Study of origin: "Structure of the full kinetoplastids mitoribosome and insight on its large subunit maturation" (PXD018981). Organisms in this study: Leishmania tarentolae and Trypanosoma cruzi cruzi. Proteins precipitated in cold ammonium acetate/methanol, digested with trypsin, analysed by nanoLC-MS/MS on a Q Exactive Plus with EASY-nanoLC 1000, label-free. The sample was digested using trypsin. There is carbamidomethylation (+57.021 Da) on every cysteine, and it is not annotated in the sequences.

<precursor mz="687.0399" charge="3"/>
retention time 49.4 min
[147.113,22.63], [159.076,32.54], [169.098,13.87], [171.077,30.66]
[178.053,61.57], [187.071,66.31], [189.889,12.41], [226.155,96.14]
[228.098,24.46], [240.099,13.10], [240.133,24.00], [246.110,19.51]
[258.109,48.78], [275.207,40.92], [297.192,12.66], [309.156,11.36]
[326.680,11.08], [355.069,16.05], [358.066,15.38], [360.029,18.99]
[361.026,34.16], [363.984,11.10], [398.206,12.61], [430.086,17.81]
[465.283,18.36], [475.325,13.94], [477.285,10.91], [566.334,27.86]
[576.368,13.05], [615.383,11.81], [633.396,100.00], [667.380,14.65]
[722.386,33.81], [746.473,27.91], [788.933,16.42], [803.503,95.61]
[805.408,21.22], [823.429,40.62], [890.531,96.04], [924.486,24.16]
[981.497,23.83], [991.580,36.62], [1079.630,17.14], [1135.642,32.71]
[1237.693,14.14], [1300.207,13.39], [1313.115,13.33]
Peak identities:
y1+: 147.113
y2+: 275.207
y4+: 475.325
y5+: 576.368
y6+: 633.396
y7+: 746.473
y8+: 803.503
y9+: 890.531
y10+: 991.580
y12+: 1135.642
y17++: 788.933
b2+: 187.071
b3+: 258.109
b8+: 722.386
b9+: 823.429
b10+: 924.486
b11+: 981.497
y6-H2O+: 615.383
b3-H2O+: 240.099
b9-H2O+: 805.408
a2+: 159.076
AP internal: 169.098
PK internal: 226.155
TGS-H2O internal: 228.098
PAA internal: 240.133
TGS internal: 246.110
APK internal: 297.192
PKPAA internal: 465.283
PKPAAT internal: 566.334
Peptide: ADAPKPAATTGSTSGIGTSIKK 99%
Intensity explained: 76%
Bond coverage: 16 of 21
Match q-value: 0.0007
Organism: Leishmania tarentolae
Termini: one end was not made by the enzyme
Stretches of unproven order: A1-D2, P4-K5, P6-A8, S19-I20